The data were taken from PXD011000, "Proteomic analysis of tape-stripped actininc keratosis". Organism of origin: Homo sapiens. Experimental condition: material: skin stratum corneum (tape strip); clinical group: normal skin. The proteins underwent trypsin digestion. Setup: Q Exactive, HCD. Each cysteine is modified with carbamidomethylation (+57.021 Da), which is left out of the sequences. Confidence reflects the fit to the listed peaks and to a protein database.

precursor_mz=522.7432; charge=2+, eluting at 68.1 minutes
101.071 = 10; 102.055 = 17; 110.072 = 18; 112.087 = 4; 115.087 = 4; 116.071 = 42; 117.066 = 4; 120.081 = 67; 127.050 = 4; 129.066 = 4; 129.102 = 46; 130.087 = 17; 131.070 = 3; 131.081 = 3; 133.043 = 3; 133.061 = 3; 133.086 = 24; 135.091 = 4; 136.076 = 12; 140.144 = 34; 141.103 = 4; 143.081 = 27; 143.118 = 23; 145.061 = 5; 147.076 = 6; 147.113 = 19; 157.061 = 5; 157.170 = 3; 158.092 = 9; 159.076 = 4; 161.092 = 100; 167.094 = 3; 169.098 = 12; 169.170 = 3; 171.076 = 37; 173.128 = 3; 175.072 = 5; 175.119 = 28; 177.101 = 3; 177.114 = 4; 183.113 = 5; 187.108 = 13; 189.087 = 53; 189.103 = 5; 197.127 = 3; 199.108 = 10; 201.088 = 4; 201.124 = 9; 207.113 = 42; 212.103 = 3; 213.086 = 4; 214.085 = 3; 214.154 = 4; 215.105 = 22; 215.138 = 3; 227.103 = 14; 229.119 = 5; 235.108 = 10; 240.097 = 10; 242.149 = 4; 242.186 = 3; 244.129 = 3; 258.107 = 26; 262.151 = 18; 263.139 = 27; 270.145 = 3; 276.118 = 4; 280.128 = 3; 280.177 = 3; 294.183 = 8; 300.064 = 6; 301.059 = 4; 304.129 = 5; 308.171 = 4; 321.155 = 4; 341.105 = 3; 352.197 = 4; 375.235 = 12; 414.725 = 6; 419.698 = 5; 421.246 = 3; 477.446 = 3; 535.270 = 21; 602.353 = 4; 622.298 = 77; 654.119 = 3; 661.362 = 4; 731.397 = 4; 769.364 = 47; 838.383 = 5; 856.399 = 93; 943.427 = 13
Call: TSSFSCLSR - almost certain, 99%
Formula: C42H69N13O16S | Intensity explained: 55% | Protein match: Keratin, type II cytoskeletal 2 epidermal (KRT2, P35908) | Residues: 37-45 | Taxon: Homo sapiens | Cleavage: one end was not made by the enzyme | Residues the ladder does not order: none
Ion assignments: Imm-R-17 112.087 | Imm-F 120.081 | Imm-C(cam) 133.043 | internal-SS-28 147.076 | internal-SS-18 157.061 | y1-17 158.092 | a2 161.092 | b2-18 171.076 | internal-LS-28 173.128 | internal-SS 175.072 | y1 175.119 | internal-LS-18 183.113 | b2 189.087 | internal-LS 201.124 | internal-SF-28 207.113 | internal-SF 235.108 | b3-18 258.107 | y2 262.151 | b3 276.118 | y3 375.235 | y7-18^2 419.698 | y4 535.270 | y5 622.298 | y6 769.364 | y7-18 838.383 | y7 856.399 | y8 943.427